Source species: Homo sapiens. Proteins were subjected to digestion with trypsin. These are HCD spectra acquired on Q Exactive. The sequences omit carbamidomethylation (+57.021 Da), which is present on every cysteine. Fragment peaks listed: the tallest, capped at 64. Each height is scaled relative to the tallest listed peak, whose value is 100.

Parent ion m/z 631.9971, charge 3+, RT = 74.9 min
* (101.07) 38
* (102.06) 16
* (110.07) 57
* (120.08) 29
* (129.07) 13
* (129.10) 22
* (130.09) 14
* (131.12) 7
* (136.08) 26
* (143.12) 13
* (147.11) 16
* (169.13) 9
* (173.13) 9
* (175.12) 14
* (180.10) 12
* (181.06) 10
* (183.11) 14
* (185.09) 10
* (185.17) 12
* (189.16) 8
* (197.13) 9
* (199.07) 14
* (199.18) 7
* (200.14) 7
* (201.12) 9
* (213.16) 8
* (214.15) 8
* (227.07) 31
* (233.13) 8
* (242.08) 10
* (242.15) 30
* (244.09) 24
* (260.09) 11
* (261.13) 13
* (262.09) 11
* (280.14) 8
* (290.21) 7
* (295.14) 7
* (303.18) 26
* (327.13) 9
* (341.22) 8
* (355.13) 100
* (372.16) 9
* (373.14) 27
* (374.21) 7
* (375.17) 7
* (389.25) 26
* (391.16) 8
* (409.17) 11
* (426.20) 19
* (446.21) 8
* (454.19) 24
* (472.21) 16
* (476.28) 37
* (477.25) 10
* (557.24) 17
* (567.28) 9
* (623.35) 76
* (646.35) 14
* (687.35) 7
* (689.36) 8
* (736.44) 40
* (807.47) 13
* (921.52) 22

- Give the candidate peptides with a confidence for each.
  EDQVIQLM[Oxidation]NAIFSK[GG]K (prob. 0.99)

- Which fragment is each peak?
  101.07 immonium Q, 102.06 a1, 120.08 immonium F, 129.10 y1-18, 130.09 y1-17, 147.11 y1, 185.17 int. VI-28, 213.16 int. VI, 214.15 int. IQ-28, 227.07 b2-18, 242.15 int. IQ, 244.09 int. DQ, 261.13 int. LM[Oxidation], 262.09 int. M[Oxidation]N, 303.18 y4-18^2, 341.22 int. QVI, 355.13 b3-18, 373.14 b3, 375.17 int. LM[Oxidation]N, 389.25 y2, 446.21 int. LM[Oxidation]NA, 454.19 b4-18, 472.21 b4, 476.28 y3, 477.25 int. FSK[GG], 567.28 b5-18, 623.35 y4, 646.35 y10-18^2, 736.44 y5, 807.47 y6, 921.52 y7

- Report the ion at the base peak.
  m/z 355.13 = b3-18; the first 3 residues (EDQ), charge 1+ after loss of water.

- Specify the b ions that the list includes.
  b3 and b4.